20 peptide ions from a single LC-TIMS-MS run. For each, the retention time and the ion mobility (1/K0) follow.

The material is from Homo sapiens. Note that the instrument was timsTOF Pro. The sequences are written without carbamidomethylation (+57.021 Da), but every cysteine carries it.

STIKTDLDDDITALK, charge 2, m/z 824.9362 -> 1/K0 1.034, RT 25.8 min
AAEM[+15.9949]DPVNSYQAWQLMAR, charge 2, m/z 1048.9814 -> 1/K0 1.139, RT 32.6 min
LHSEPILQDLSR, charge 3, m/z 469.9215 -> 1/K0 0.726, RT 23.0 min
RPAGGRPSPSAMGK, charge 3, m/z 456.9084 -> 1/K0 0.762, RT 5.8 min
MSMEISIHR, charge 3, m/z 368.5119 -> 1/K0 0.690, RT 19.5 min
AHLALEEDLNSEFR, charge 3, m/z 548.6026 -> 1/K0 0.777, RT 27.0 min
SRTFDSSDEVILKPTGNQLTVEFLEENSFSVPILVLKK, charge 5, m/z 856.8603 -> 1/K0 0.946, RT 42.5 min
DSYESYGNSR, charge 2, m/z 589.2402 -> 1/K0 0.854, RT 10.6 min
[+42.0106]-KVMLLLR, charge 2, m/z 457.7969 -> 1/K0 0.832, RT 25.3 min
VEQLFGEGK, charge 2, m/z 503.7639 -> 1/K0 0.815, RT 18.4 min
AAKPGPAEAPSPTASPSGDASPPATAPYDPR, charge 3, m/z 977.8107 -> 1/K0 0.989, RT 17.7 min
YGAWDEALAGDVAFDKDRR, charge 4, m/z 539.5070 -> 1/K0 0.803, RT 27.9 min
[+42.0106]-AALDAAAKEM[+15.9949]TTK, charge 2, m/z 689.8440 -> 1/K0 0.919, RT 18.1 min
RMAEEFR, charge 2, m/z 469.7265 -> 1/K0 0.791, RT 9.5 min
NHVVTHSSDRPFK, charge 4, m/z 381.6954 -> 1/K0 0.713, RT 6.3 min
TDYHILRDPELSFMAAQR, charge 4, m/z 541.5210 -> 1/K0 0.805, RT 29.3 min
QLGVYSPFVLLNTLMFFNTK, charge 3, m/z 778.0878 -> 1/K0 1.031, RT 43.0 min
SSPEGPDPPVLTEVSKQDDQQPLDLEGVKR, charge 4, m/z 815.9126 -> 1/K0 0.959, RT 27.1 min
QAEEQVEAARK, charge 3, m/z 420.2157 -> 1/K0 0.699, RT 6.2 min
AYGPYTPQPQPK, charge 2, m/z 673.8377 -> 1/K0 0.948, RT 15.0 min